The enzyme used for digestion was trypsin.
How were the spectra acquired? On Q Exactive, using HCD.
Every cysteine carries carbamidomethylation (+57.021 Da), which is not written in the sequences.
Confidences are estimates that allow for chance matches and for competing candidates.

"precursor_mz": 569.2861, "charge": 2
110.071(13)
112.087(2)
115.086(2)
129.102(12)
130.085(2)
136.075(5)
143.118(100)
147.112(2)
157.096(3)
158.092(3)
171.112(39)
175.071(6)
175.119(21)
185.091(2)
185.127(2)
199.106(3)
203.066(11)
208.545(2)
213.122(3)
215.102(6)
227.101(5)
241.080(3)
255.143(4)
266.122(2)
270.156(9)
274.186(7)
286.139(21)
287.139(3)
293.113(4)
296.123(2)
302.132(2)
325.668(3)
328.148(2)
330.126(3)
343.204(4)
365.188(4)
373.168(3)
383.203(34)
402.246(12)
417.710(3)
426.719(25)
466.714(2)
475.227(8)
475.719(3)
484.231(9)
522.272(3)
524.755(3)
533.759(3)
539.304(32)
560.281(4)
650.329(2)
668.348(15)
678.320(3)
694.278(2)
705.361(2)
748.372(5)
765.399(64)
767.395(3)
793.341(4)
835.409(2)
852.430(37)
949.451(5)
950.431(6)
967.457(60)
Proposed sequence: AVDSPEHQVR 0.99
Formula: C47H76N16O17
Precursor error: +0.2 ppm
Bond coverage: 8 of 9
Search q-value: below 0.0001
Measured neutral mass: 1136.558 Da
Ion assignments: 110.071 immonium H; 112.087 immonium R-NH3; 143.118 a2; 157.096 int(SP-CO); 158.092 y1-NH3; 171.112 b2; 175.071 int(DS-CO); 175.119 y1; 185.091 int(SP); 199.106 int(PE-CO); 203.066 int(DS); 215.102 int(VD); 227.101 int(PE); 266.122 int(HQ); 274.186 y2; 286.139 b3; 302.132 int(VDS); 325.668 y5-H2O²⁺; 373.168 b4; 383.203 y6²⁺; 402.246 y3; 417.710 y7-H2O²⁺; 426.719 y7²⁺; 475.227 y8-H2O²⁺; 475.719 y8-NH3²⁺; 484.231 y8²⁺; 522.272 y4-NH3; 539.304 y4; 560.281 prec-H2O²⁺; 650.329 y5-H2O; 668.348 y5; 748.372 y6-NH3; 765.399 y6; 835.409 y7-NH3; 852.430 y7; 949.451 y8-H2O; 950.431 y8-NH3; 967.457 y8